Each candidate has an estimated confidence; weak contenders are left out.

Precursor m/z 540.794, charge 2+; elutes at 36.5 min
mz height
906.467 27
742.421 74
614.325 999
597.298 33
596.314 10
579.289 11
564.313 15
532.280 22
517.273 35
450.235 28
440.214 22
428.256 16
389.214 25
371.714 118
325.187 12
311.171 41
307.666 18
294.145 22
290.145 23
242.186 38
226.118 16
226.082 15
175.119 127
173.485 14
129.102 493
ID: (-17.03)-QNIKPQVDR (confidence 0.99)
Calculated mass: 1079.5724 Da
From protein: Adenosylhomocysteinase (CHLRE_03g204250v5, A8IXE0)
Location: 368-376
Species: Chlamydomonas reinhardtii
Measured neutral mass: 1079.573 Da
Labelled peaks: 175.119 = y1 | 290.145 = y2 | 389.214 = y3 | 517.273 = y4 | 614.325 = y5 | 307.666 = y5^2 | 742.421 = y6 | 371.714 = y6^2 | 428.256 = y7^2 | 226.082 = b2 | 564.313 = b5 | 906.467 = b8 | 596.314 = y5-18 | 597.298 = y5-17 | 450.235 = b4-17 | 311.171 = a3 | 532.280 = prec-17^2 | 226.118 = int. PQ | 242.186 = int. IK | 325.187 = int. PQV | 440.214 = int. PQVD

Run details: Sample species: Chlamydomonas reinhardtii. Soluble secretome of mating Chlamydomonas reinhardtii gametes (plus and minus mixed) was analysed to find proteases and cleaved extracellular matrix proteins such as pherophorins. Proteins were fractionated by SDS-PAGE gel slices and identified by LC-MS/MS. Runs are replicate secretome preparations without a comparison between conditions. Conditions of this sample: material: soluble secretome of mating gametes; extract: SDS-PAGE gel slice, tryptic digest. Digested with trypsin. The mass spectrometer used for acquisition was Orbitrap Fusion.